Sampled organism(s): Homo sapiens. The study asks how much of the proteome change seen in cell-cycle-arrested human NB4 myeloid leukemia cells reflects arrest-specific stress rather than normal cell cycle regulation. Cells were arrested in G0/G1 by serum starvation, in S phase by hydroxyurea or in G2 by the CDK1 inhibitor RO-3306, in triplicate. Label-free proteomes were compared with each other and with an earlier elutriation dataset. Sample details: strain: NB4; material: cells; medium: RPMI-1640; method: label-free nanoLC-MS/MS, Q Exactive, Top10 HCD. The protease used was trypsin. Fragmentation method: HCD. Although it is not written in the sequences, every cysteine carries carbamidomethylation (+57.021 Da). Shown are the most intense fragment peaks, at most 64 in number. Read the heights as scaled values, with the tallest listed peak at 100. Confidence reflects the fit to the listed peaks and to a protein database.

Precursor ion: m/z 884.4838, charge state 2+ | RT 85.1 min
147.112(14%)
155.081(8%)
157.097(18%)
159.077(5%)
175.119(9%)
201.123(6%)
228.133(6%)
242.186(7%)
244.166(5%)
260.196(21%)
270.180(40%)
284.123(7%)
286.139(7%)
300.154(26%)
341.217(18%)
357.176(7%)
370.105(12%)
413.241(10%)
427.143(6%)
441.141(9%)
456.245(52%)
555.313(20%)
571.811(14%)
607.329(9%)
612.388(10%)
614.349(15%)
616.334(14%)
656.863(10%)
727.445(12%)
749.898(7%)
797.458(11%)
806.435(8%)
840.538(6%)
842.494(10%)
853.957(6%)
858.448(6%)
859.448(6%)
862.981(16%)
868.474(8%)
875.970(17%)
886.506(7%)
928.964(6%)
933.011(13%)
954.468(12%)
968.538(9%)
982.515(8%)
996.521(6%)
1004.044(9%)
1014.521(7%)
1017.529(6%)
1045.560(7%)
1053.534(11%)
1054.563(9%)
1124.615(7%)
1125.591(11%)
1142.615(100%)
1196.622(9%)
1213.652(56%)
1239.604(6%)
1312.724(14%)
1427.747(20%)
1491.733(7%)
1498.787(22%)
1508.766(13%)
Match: [Carbamyl]-LIADVAPSAIRENDIK - near certain
Chemical formula: C76H130N22O26
Mass error: +0.2 ppm
Matched intensity: 64%
Organism: Homo sapiens
Measured neutral mass: 1766.953 Da
Order not shown by the fragments: S8-D14
Fragment annotation:
- y1, 147.112
- b1, 157.097
- internal-SA, 159.077
- a2, 242.186
- y2, 260.196
- b2, 270.180
- internal-ADV, 286.139
- internal-IAD, 300.154
- b3, 341.217
- internal-ADVA, 357.176
- b4, 456.245
- b5, 555.313
- y10 2+, 571.811
- y11 2+, 607.329
- y12 2+, 656.863
- y14 2+, 749.898
- y15 2+, 806.435
- parent-NH3 2+, 875.970
- y9, 1045.560
- y10-NH3, 1125.591
- y10, 1142.615
- y11-NH3, 1196.622
- y11, 1213.652
- y12, 1312.724
- y13, 1427.747
- b14-NH3, 1491.733
- y14, 1498.787
- b14, 1508.766